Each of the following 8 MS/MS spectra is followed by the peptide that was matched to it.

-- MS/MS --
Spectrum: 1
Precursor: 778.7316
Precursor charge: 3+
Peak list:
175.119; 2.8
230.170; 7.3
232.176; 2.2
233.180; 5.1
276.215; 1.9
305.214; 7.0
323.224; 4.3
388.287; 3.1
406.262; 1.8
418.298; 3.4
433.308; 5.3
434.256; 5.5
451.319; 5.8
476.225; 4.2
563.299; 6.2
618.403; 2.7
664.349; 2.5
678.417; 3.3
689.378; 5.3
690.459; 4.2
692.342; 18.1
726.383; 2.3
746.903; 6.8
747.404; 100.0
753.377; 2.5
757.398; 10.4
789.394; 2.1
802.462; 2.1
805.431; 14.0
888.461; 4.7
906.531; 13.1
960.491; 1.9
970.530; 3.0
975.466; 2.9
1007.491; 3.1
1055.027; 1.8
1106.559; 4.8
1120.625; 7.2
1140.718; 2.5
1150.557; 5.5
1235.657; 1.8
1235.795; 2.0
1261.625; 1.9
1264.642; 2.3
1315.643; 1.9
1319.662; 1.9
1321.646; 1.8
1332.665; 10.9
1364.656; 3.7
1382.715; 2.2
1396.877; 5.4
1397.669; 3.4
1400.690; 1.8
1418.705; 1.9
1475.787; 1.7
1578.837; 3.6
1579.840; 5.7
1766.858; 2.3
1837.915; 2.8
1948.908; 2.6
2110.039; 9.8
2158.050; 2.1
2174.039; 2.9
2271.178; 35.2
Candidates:
- [+304.2071]-EEEPVFDVDSEM[+15.9949]RK[+304.2071], probability 90%
Modified residues: a TMTpro tag on the N-terminus, oxidation on M12 and a TMTpro tag on K14 | Explained intensity: 30%
Annotation: [(692.34, "b3"), (906.53, "y5-CH4SO"), (757.40, "parent-CH4SO+++"), (1120.63, "y7-CH4SO"), (305.21, "intact tag"), (563.30, "b2"), (451.32, "y1"), (1579.84, "y11-CH4SO isotope"), (434.26, "b1"), (1150.56, "b7"), (433.31, "y1-H2O"), (888.46, "b5"), (690.46, "y3-CH4SO"), (1364.66, "b9"), (1578.84, "y11-CH4SO"), (970.53, "y5"), (664.35, "a3"), (1382.72, "y9-CH4SO"), (789.39, "b4"), (1235.66, "y8-CH4SO"), (406.26, "a1")]

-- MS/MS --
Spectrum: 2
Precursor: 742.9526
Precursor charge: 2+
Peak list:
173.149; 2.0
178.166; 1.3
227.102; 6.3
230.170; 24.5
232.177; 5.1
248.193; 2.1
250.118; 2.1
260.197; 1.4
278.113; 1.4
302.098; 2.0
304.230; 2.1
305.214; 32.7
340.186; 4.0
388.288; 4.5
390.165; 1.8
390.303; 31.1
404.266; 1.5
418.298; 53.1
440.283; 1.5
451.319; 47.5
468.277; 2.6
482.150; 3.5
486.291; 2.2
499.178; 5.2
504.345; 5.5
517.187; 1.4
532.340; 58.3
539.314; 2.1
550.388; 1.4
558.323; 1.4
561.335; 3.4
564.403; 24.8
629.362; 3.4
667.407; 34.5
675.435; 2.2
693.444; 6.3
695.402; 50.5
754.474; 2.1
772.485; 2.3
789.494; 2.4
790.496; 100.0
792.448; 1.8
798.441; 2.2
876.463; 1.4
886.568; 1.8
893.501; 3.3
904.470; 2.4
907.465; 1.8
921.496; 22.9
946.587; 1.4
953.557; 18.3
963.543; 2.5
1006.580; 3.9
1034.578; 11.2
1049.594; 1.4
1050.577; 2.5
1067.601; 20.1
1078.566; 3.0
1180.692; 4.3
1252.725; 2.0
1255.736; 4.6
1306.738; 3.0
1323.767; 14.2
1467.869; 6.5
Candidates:
- [+304.2071]-INYPEIK[+304.2071], probability 99%
Modified residues: a TMTpro tag on the N-terminus and a TMTpro tag on K7 | Explained intensity: 82%
Annotation: [(790.50, "y4"), (532.34, "b2"), (418.30, "b1"), (695.40, "b3"), (451.32, "y1"), (667.41, "a3"), (305.21, "intact tag"), (390.30, "a1"), (564.40, "y2"), (921.50, "b5"), (1067.60, "y6"), (953.56, "y5"), (1034.58, "b6"), (227.10, "int(PE)"), (693.44, "y3"), (504.35, "a2"), (340.19, "int(PEI)"), (1006.58, "a6"), (893.50, "a5"), (468.28, "y5-H2O++"), (1050.58, "y6-NH3"), (904.47, "b5-NH3"), (772.49, "y4-H2O"), (675.44, "y3-H2O"), (250.12, "int(NY-CO)"), (792.45, "b4"), (390.17, "int(YPE)"), (1049.59, "y6-H2O"), (278.11, "int(NY)")]

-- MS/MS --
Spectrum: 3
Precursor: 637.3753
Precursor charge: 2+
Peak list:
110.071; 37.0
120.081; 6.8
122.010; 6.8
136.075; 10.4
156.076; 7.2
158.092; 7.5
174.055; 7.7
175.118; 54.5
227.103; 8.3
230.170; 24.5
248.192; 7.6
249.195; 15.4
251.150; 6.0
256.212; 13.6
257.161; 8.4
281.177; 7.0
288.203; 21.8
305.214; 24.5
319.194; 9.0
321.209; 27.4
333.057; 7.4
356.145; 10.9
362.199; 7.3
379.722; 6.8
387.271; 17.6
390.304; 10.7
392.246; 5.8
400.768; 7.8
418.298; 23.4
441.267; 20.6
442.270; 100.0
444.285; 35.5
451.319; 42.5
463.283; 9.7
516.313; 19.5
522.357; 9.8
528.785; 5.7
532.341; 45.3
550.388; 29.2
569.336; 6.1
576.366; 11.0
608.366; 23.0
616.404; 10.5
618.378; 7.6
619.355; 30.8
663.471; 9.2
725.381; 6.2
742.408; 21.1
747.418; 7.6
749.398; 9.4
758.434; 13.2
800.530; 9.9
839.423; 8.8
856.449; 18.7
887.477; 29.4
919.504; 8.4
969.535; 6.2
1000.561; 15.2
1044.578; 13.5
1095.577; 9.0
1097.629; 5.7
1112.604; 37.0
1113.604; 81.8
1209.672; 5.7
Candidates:
- [+304.2071]-LNPEELVR, probability 99%
Modified residues: a TMTpro tag on the N-terminus | Explained intensity: 30%
Annotation: [(175.12, "y1"), (532.34, "b2"), (887.48, "b5"), (305.21, "intact tag"), (418.30, "b1"), (742.41, "y6"), (516.31, "y4"), (856.45, "y7"), (387.27, "y3"), (1000.56, "b6"), (758.43, "b4"), (356.15, "int(PEE)"), (390.30, "a1"), (839.42, "y7-NH3"), (257.16, "y2-NH3"), (158.09, "y1-NH3"), (725.38, "y6-NH3")]

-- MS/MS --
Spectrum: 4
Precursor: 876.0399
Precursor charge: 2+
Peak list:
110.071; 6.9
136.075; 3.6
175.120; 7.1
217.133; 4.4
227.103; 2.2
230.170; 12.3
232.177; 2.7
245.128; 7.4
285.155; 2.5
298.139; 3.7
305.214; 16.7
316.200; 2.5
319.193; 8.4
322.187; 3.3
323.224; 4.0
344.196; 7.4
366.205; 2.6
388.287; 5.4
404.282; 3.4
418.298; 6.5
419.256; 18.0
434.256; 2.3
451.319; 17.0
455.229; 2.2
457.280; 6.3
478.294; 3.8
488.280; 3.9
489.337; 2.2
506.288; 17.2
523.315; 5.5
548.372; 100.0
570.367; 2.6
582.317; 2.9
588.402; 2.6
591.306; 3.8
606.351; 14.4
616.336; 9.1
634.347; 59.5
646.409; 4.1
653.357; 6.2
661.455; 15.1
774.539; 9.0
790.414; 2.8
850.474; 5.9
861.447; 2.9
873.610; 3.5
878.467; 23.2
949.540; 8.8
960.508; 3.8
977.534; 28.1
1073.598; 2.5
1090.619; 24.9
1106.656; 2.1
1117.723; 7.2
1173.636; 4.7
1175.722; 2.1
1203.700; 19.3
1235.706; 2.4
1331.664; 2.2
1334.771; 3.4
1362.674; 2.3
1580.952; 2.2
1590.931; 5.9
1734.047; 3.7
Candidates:
- [+304.2071]-NSQPFVLLPK[+304.2071], probability 99%
Modified residues: a TMTpro tag on the N-terminus and a TMTpro tag on K10 | Explained intensity: 76%
Annotation: [(548.37, "y2"), (634.35, "b3"), (977.53, "b6"), (1090.62, "b7"), (878.47, "b5"), (1203.70, "b8"), (419.26, "b1"), (506.29, "b2"), (451.32, "y1"), (305.21, "intact tag"), (661.46, "y3"), (606.35, "a3"), (616.34, "b3-H2O"), (774.54, "y4"), (949.54, "a6"), (344.20, "int(PFV)"), (245.13, "int(PF)"), (1117.72, "y7"), (457.28, "int(PFVL)"), (850.47, "a5"), (217.13, "int(PF-CO)"), (488.28, "b2-H2O"), (478.29, "a2"), (960.51, "b6-NH3"), (873.61, "y5"), (861.45, "b5-NH3"), (570.37, "int(PFVLL)"), (1073.60, "b7-NH3")]

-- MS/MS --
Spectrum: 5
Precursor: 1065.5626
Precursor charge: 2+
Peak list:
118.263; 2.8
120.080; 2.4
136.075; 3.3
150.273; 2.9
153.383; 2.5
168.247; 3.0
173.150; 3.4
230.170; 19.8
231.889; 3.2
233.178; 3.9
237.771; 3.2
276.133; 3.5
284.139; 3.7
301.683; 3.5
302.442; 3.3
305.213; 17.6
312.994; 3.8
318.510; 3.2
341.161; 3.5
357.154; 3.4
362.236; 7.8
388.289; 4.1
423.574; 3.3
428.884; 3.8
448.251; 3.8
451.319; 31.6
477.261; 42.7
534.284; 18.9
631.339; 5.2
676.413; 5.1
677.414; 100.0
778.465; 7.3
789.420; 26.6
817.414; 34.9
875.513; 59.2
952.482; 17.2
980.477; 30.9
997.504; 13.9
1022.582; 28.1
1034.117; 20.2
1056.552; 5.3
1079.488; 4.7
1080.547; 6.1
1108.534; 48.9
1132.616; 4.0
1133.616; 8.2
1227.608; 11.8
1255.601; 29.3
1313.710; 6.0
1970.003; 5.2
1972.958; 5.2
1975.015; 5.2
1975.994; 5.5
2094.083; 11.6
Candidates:
- [+304.2071]-GDGPWYQFPTPEK[+304.2071], probability 99%
Modified residues: a TMTpro tag on the N-terminus and a TMTpro tag on K13 | Explained intensity: 78%
Annotation: [(677.41, "y3"), (875.51, "y5"), (1108.53, "b7"), (477.26, "b2"), (817.41, "b5"), (451.32, "y1"), (980.48, "b6"), (1255.60, "b8"), (1022.58, "y6"), (789.42, "a5"), (534.28, "b3"), (305.21, "intact tag"), (952.48, "a6"), (1227.61, "a8"), (1133.62, "y7-NH3"), (362.24, "b1"), (778.47, "y4"), (1080.55, "a7"), (1313.71, "y8"), (1056.55, "parent-H2O++"), (631.34, "b4"), (284.14, "int(PW)"), (276.13, "int(QF)"), (341.16, "int(GPW)"), (136.08, "Imm-Y"), (120.08, "Imm-F")]

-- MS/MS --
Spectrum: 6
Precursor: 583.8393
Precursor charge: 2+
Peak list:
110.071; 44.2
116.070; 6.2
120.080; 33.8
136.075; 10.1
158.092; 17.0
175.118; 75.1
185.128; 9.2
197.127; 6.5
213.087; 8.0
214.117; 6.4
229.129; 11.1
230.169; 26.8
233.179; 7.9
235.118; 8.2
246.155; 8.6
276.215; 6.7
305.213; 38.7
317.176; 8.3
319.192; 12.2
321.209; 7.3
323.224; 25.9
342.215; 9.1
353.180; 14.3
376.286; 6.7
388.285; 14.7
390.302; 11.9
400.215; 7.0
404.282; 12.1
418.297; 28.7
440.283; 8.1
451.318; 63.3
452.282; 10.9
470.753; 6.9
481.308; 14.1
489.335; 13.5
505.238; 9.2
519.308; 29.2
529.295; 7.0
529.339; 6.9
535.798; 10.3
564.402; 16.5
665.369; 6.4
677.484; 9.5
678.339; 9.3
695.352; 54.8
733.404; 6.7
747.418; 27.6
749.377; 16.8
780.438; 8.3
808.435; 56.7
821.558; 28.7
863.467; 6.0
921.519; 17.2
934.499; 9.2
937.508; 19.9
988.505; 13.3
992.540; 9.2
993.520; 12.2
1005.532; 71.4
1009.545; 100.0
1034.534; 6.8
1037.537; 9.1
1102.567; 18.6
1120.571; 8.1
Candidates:
- [+304.2071]-LAC[+45.9877]GIIAR, probability 90%
Annotation: [(175.12, "y1"), (808.44, "b5"), (695.35, "b4"), (305.21, "intact tag"), (418.30, "b1"), (921.52, "b6"), (158.09, "y1-NH3"), (749.38, "y7"), (489.34, "b2"), (390.30, "a1"), (229.13, "y2-NH3"), (678.34, "y6"), (342.22, "y3-NH3"), (246.16, "y2"), (780.44, "a5"), (529.34, "y5")]

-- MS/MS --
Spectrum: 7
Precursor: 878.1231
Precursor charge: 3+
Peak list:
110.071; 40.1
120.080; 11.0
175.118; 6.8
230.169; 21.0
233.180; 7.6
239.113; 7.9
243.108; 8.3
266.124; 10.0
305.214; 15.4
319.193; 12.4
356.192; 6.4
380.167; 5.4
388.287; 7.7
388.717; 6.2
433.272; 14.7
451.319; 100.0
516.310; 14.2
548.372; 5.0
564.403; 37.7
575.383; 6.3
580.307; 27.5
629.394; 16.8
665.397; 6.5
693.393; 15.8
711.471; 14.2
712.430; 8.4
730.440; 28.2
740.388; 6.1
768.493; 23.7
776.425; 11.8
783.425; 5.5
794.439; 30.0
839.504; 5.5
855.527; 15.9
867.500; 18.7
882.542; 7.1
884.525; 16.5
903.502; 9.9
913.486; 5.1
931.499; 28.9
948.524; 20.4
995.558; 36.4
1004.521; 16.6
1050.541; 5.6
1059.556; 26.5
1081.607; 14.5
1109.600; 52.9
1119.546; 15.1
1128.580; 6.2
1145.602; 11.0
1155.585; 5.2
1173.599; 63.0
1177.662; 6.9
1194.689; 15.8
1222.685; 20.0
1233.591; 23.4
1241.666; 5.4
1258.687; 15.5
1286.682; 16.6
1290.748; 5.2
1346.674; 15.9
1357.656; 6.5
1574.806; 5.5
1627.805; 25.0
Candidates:
- [+304.2071]-GAM[+15.9949]ITHQNIINDC[+45.9877]SGFIK[+304.2071], probability 90%
Annotation: [(451.32, "y1"), (1173.60, "b8"), (1109.60, "b8-CH4SO"), (110.07, "Imm-H"), (564.40, "y2"), (995.56, "b7-CH4SO"), (794.44, "b5"), (931.50, "b6"), (730.44, "b5-CH4SO"), (580.31, "b3"), (1059.56, "b7"), (768.49, "y4"), (1233.59, "y8"), (1222.69, "b9-CH4SO"), (867.50, "b6-CH4SO"), (629.39, "b4-CH4SO"), (1286.68, "b9"), (1004.52, "y6"), (855.53, "y5"), (1346.67, "y9"), (693.39, "b4"), (1258.69, "a9"), (305.21, "intact tag"), (1119.55, "y7"), (433.27, "b2"), (711.47, "y3"), (516.31, "b3-CH4SO"), (776.43, "b5-H2O"), (1145.60, "a8"), (120.08, "Imm-F"), (266.12, "int(HQ)"), (903.50, "a6"), (243.11, "int(QN)"), (239.11, "int(TH)"), (665.40, "a4"), (356.19, "int(QNI)"), (380.17, "int(HQN)"), (1155.59, "b8-H2O"), (913.49, "b6-H2O")]

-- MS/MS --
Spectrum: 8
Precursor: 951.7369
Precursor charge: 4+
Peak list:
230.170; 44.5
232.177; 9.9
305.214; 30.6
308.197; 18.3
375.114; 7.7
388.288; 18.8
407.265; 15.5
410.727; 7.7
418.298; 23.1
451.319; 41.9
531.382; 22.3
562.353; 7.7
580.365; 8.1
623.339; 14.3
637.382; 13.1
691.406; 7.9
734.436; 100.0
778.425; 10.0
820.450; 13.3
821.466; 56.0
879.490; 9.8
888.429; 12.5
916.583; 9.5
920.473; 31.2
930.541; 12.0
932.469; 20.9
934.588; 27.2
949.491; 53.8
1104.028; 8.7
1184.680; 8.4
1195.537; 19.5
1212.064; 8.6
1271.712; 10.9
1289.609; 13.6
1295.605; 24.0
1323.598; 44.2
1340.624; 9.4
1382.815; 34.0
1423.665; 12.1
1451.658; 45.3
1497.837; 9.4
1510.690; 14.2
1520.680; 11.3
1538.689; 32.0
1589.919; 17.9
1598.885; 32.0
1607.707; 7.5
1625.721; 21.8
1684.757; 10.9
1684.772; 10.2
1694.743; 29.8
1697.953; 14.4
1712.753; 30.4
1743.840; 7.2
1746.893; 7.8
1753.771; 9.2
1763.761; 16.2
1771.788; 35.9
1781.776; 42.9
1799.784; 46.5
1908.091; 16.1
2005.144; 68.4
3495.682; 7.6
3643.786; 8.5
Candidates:
- [+304.2071]-TREEEPC[+45.9877]QQSSSSPPLVTDK[+304.2071]ESPGEK[+304.2071], probability 90%
Annotation: [(734.44, "y4"), (2005.14, "y13"), (821.47, "y5"), (949.49, "b5"), (1799.78, "b13"), (1451.66, "b9"), (1323.60, "b8"), (1781.78, "b13-H2O"), (451.32, "y1"), (1771.79, "a13"), (1382.82, "y7"), (1598.89, "y9"), (1538.69, "b10"), (305.21, "intact tag"), (1712.75, "b12"), (1694.74, "b12-H2O"), (1295.61, "a8"), (1625.72, "b11"), (932.47, "b5-NH3"), (1195.54, "b7"), (308.20, "int(PPL)"), (1908.09, "y12"), (407.27, "int(PPLV)"), (1697.95, "y10"), (623.34, "int(PPLVTD)"), (1510.69, "a10"), (820.45, "b4"), (637.38, "y3"), (1423.67, "a9"), (1520.68, "b10-H2O"), (1684.76, "a12"), (778.43, "int(TDK[+304.2071]E)"), (1497.84, "y8"), (580.37, "y2"), (691.41, "b3"), (562.35, "y2-H2O"), (375.11, "int(PC[+45.9877]Q)"), (410.73, "b4++"), (1607.71, "b11-H2O")]

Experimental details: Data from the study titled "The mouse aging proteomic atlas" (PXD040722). Organism(s): Mus musculus. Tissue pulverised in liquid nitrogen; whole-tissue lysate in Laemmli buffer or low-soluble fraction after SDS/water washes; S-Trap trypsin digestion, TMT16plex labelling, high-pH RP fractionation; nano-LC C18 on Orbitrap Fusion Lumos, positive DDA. Digestion was done with trypsin. The spectra were recorded on Orbitrap Fusion Lumos.